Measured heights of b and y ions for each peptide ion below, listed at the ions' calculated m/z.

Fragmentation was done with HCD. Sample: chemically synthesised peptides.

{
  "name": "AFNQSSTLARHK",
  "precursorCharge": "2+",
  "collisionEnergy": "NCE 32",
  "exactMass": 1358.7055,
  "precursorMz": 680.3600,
  "data": {"147.1128": [100, "y1"], "219.1128": [300, "b2"], "284.1717": [150, "y2"], "333.1557": [200, "b3"], "440.2728": [150, "y3"], "450.2565": [40, "y8^2+"], "461.2143": [80, "b4"], "511.3099": [280, "y4"], "514.2858": [110, "y9^2+"], "548.2463": [70, "b5"], "571.3073": [509, "y10^2+"], "624.3940": [170, "y5"], "644.8415": [180, "y11^2+"], "725.4417": [300, "y6"], "812.4737": [539, "y7"], "899.5057": [999, "y8"], "1027.5643": [300, "y9"], "1076.5483": [170, "b10"], "1141.6073": [290, "y10"], "1213.6073": [60, "b11"]}
}

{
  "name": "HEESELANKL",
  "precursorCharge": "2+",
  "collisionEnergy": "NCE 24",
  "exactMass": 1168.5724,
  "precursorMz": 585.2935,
  "data": {"132.1019": [50, "y1"], "260.1969": [350, "y2"], "267.1088": [599, "b2"], "363.1587": [20, "b6^2+"], "374.2398": [230, "y3"], "396.1514": [120, "b3"], "398.6772": [50, "b7^2+"], "445.2769": [170, "y4"], "483.1834": [40, "b4"], "519.7462": [320, "b9^2+"], "558.3610": [130, "y5"], "612.2260": [270, "b5"], "687.4036": [40, "y6"], "725.3101": [589, "b6"], "774.4356": [150, "y7"], "796.3472": [999, "b7"], "903.4782": [569, "y8"], "910.3901": [929, "b8"], "1032.5208": [470, "y9"], "1038.4851": [80, "b9"]}
}

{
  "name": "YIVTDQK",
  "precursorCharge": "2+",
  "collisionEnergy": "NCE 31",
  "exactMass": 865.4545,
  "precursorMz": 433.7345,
  "data": {"147.1128": [71, "y1"], "275.1714": [328, "y2"], "277.1547": [214, "b2"], "390.1983": [228, "y3"], "491.2460": [371, "y4"], "590.3144": [999, "y5"], "703.3985": [171, "y6"]}
}

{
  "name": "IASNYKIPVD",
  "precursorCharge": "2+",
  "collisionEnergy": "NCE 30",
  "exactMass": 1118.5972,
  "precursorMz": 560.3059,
  "data": {"134.0448": [337, "y1"], "185.1284": [999, "b2"], "233.1132": [72, "y2"], "272.1605": [144, "b3"], "330.1660": [819, "y3"], "443.2500": [132, "y4"], "444.2529": [132, "b8^2+"], "503.7638": [36, "y9^2+"], "549.2667": [84, "b5"], "571.3450": [193, "y5"], "677.3617": [590, "b6"], "734.4083": [217, "y6"], "790.4457": [457, "b7"], "848.4512": [96, "y7"], "935.4833": [385, "y8"], "1006.5204": [193, "y9"]}
}

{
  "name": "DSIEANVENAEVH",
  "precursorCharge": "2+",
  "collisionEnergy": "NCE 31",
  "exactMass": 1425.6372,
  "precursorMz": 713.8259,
  "data": {"156.0768": [987, "y1"], "203.0663": [287, "b2"], "255.1452": [471, "y2"], "316.1503": [368, "b3"], "384.1878": [287, "y3"], "399.1931": [34, "y7^2+"], "445.1929": [310, "b4"], "455.2249": [241, "y4"], "516.2300": [138, "b5"], "569.2678": [471, "y5"], "630.2729": [80, "b6"], "698.3104": [999, "y6"], "729.3414": [161, "b7"], "797.3788": [482, "y7"], "858.3840": [34, "b8"], "911.4218": [804, "y8"], "982.4589": [884, "y9"], "1111.5015": [597, "y10"], "1271.5750": [46, "b12"]}
}

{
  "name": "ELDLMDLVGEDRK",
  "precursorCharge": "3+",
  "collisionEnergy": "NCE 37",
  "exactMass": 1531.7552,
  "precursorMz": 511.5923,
  "data": {"147.1128": [120, "y1"], "152.1106": [30, "y2^2+"], "302.6561": [60, "y5^2+"], "303.2139": [210, "y2"], "352.1903": [70, "y6^2+"], "358.1609": [30, "b3"], "408.7323": [50, "y7^2+"], "418.2408": [140, "y3"], "466.2458": [60, "y8^2+"], "531.7661": [90, "y9^2+"], "547.2834": [70, "y4"], "604.3049": [999, "y5"], "645.8215": [20, "y11^2+"], "703.3734": [569, "y6"], "816.4574": [210, "y7"], "931.4843": [310, "y8"], "1062.5248": [130, "y9"]}
}